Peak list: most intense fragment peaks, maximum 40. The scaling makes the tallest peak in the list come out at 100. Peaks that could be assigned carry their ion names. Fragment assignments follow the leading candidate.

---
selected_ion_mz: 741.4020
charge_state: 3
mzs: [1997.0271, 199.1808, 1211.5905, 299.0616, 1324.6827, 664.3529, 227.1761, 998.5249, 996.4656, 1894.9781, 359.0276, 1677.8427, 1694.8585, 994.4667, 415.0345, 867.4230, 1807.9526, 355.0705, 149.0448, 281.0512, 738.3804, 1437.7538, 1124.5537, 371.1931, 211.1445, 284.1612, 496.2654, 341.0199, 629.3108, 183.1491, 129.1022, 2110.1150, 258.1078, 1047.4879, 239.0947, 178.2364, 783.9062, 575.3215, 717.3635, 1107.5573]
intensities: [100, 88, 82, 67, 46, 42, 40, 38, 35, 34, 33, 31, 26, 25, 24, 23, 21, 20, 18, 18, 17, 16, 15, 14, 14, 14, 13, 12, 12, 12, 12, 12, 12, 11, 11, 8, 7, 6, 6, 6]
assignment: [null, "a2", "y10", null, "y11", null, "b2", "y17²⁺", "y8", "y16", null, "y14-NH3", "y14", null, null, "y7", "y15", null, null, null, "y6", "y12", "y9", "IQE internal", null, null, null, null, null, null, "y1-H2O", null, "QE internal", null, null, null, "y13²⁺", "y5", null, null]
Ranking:
  LLTSIQELISKEEYQSNVK - 0.99
Theoretical neutral mass: 2221.1842 Da
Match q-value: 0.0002
Organism: Trichoplusia ni
Precursor neutral mass: 2221.184 Da
Residues the ladder does not order: Q15-K19

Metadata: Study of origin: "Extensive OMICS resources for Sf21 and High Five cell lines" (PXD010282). Species in the dataset: Spodoptera frugiperda and Trichoplusia ni. Cell pellets lysed by sonication in RapiGest, reduced/alkylated, TCA precipitated, LysC/trypsin digested, HLB desalted, offline high-pH RP fractionation into 10 pooled fractions; nanoLC-MS/MS DDA HCD on Orbitrap Fusion Lumos. Experimental condition: strain: High Five; material: cells; extract: tryptic peptides, high pH reversed-phase prefractionated; method: MaxQuant Andromeda peak list, HCD FTMS. Proteolytic enzyme: trypsin. Processing: isotope clusters collapsed and converted to charge 1; other peaks left as measured.